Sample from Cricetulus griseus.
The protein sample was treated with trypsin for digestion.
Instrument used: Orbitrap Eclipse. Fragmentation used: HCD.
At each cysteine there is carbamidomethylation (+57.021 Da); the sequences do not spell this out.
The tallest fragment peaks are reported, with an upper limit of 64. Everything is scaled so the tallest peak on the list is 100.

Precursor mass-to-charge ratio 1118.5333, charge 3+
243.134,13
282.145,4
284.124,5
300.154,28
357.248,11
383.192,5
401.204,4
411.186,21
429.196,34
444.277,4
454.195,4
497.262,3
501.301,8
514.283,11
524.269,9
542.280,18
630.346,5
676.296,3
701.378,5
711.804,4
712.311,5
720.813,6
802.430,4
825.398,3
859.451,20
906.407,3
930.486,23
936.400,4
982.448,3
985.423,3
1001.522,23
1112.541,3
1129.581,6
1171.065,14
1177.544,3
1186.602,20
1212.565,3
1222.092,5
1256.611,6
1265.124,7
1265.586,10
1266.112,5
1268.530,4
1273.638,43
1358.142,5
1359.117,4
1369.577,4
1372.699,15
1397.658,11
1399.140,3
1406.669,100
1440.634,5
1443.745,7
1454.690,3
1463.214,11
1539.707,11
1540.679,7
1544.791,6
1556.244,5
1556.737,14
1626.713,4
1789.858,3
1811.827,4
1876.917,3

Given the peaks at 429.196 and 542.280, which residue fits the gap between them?
The gap amounts to 113.084; the matching residue is leucine or isoleucine (L/I) at residue mass 113.084.

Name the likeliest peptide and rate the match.
EIGELPGESTPTEHSSSATAVSGQAAGTAEGSPIK (prob. 99%)

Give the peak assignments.
  243.134 b(2)
  282.145 b(3)-H2O
  284.124 internal-PGE
  300.154 b(3)
  357.248 y(3)
  401.204 a(4)
  411.186 b(4)-H2O
  429.196 b(4)
  444.277 y(4)
  501.301 y(5)
  514.283 a(5)
  524.269 b(5)-H2O
  542.280 b(5)
  630.346 y(6)
  701.378 y(7)
  802.430 y(8)
  825.398 b(8)
  859.451 y(9)
  930.486 y(10)
  982.448 b(20)-H2O++
  1001.522 y(11)
  1112.541 p-H2O+++
  1129.581 y(12)
  1171.065 y(25)++
  1186.602 y(13)
  1212.565 b(25)++
  1256.611 y(14)-NH3
  1273.638 y(14)
  1358.142 y(29)++
  1372.699 y(15)
  1397.658 y(30)-H2O++
  1406.669 y(30)++
  1443.745 y(16)
  1454.690 y(31)-NH3++
  1463.214 y(31)++
  1544.791 y(17)
  1556.244 y(33)++
  1556.737 y(33)++ 13C
  1876.917 y(21)

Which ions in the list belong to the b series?
b2, b3, b4, b5, b8 and b25.